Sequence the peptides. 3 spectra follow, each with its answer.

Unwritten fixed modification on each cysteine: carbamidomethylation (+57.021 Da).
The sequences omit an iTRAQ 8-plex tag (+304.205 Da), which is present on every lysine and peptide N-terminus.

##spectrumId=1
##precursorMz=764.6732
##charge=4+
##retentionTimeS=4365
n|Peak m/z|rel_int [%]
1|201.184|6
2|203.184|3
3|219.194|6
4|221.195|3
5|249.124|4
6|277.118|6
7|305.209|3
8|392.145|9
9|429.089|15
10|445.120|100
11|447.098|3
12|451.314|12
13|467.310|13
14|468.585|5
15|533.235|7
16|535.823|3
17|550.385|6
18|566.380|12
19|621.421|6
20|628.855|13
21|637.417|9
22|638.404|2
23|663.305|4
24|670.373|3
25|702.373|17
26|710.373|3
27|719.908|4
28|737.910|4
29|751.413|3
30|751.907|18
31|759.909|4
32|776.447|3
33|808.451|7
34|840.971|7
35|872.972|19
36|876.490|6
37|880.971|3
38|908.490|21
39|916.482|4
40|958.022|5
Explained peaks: 451.314 = y1 +K | 550.385 = y2 +V | 621.421 = y3 +A | 958.022 = y14 2+ | 535.823 = b4 2+ | 628.855 = b6 2+ +AD | 710.373 = b7 2+ +M[+31.9898] | 759.909 = b8 2+ +V | 880.971 = b10 2+ +IE | 916.482 = b11 2+ +A | 305.209 = intact tag
Peptide call: GFEKADM[+31.9898]VIEAVFEDLAVK 0.90
Formula: C117[13C]21H223N30[15N]3O41S; Calculated monoisotopic mass: 3054.6716 Da; Mass error: -2.6 ppm

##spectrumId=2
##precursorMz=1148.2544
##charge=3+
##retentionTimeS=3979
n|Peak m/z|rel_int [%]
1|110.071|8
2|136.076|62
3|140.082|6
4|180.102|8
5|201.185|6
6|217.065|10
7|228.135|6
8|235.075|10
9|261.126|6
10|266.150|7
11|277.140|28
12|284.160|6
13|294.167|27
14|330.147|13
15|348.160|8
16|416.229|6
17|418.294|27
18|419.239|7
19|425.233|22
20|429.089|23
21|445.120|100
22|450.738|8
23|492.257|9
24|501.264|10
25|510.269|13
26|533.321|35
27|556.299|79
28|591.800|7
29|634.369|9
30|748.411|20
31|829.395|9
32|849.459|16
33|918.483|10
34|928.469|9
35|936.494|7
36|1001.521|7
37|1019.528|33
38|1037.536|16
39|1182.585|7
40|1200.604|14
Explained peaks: 419.239 = y3 +RPF | 556.299 = y4 +H | 829.395 = y7 +ASD | 928.469 = y8 +V | 418.294 = b1 +L | 533.321 = b2 +D | 634.369 = b3 +T | 748.411 = b4 +N | 849.459 = b5 +T | 936.494 = b6 +S | 1037.536 = b7 +T | 1200.604 = b8 +Y | 918.483 = b6-H2O | 1019.528 = b7-H2O | 1182.585 = b8-H2O | 217.065 = internal M[+15.9949]S-H2O | 228.135 = internal LN | 235.075 = internal M[+15.9949]S | 261.126 = internal LM[+15.9949] | 294.167 = internal HR | 330.147 = internal LM[+15.9949]S-H2O | 348.160 = internal LM[+15.9949]S | 110.071 = imm. H | 136.076 = imm. Y
Peptide call: LDTNTSTYLM[+15.9949]SLLANDTLNIVASDHRPF 0.90
Formula: C143[13C]7H240N39[15N]O50S; Calculated monoisotopic mass: 3441.7393 Da; Mass error: +0.6 ppm

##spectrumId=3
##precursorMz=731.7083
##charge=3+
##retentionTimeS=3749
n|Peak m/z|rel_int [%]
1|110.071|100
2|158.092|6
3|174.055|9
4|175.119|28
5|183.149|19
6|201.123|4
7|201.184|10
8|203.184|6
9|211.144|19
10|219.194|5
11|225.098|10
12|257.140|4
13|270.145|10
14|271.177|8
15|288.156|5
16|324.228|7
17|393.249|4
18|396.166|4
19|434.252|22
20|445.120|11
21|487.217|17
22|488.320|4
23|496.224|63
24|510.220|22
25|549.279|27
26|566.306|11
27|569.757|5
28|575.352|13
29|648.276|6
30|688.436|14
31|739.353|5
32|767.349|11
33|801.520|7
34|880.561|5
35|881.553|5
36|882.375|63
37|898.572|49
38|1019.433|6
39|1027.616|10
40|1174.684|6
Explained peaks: 175.119 = y1 +R | 488.320 = y4 +SLL | 575.352 = y5 +S | 688.436 = y6 +L | 801.520 = y7 +L | 898.572 = y8 +P | 1027.616 = y9 +E | 1174.684 = y10 +F | 434.252 = b1 +E | 549.279 = b2 +D | 767.349 = b3 +W[+31.9898] | 882.375 = b4 +D | 1019.433 = b5 +H | 510.220 = b5 2+ | 648.276 = b7 2+ +FE | 158.092 = y1-NH3 | 271.177 = y2-NH3 | 880.561 = y8-H2O | 881.553 = y8-NH3 | 739.353 = a3 | 183.149 = internal PL-CO | 201.123 = internal LS | 211.144 = internal PL | 270.145 = internal LSS-H2O | 288.156 = internal LSS | 324.228 = internal PLL | 110.071 = imm. H
Peptide call: EDW[+31.9898]DHFEPLLSSLLR 0.90
Formula: C92[13C]7H149N24[15N]O31; Calculated monoisotopic mass: 2192.1057 Da; Mass error: -1.2 ppm

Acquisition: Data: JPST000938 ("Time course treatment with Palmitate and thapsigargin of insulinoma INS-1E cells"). The sample was prepared from Rattus rattus. Conditions of this sample: material: INS-1E insulinoma cells; strain: INS-1E. The digesting enzyme was trypsin. How were the spectra acquired? On LTQ Orbitrap Velos, using HCD.